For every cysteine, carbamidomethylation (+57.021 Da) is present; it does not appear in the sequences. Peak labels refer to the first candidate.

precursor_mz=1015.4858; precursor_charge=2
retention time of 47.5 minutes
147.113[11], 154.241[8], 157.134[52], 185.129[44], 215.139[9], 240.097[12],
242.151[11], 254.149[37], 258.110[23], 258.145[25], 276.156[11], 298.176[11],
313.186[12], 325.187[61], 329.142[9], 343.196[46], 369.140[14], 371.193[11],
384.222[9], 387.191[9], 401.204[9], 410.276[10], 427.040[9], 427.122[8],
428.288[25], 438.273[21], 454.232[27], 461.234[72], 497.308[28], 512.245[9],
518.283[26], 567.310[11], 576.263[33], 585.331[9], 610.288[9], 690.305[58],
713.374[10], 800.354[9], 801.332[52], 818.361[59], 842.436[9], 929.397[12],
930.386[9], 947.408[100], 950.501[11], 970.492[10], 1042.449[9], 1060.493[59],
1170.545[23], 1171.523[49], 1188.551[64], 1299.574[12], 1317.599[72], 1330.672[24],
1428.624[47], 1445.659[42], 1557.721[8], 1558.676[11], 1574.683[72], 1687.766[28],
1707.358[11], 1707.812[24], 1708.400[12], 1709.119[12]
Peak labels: 147.11 -> y1+, 157.13 -> a2+, 185.13 -> b2+, 215.14 -> int(TL), 240.10 -> int(EQ-H2O), 242.15 -> b3+, 258.11 -> int(EQ), 258.15 -> y2-H2O+, 276.16 -> y2+, 325.19 -> b4-H2O+, 343.20 -> b4+, 371.19 -> int(LEQ), 387.19 -> y3-NH3+, 401.20 -> int(GTLE), 438.27 -> b5-H2O+, 461.23 -> y4+, 567.31 -> b6-H2O+, 576.26 -> y5+, 585.33 -> b6+, 690.31 -> y6+, 713.37 -> b7+, 800.35 -> y7-H2O+, 801.33 -> y7-NH3+, 818.36 -> y7+, 842.44 -> b8+, 929.40 -> y8-H2O+, 930.39 -> y8-NH3+, 947.41 -> y8+, 970.49 -> b9+, 1060.49 -> y9+, 1170.55 -> y10-H2O+, 1171.52 -> y10-NH3+, 1188.55 -> y10+, 1299.57 -> y11-H2O+, 1317.60 -> y11+, 1428.62 -> y12-NH3+, 1445.66 -> y12+, 1574.68 -> y13+, 1687.77 -> y14+
ID: AIGTLEQEQLEQNDGQEK
Match confidence: 0.99
Modifications: none; Calculated mass: 2028.9600 Da; Mass error: -1.5 ppm; Explained intensity: 77%; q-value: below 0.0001; Neutral mass: 2028.957 Da

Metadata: The sample was obtained from Drosophila melanogaster. Experimental condition: material: flight muscle. Digestion was done with trypsin. MS instrument: Q Exactive HF | fragmentation: HCD.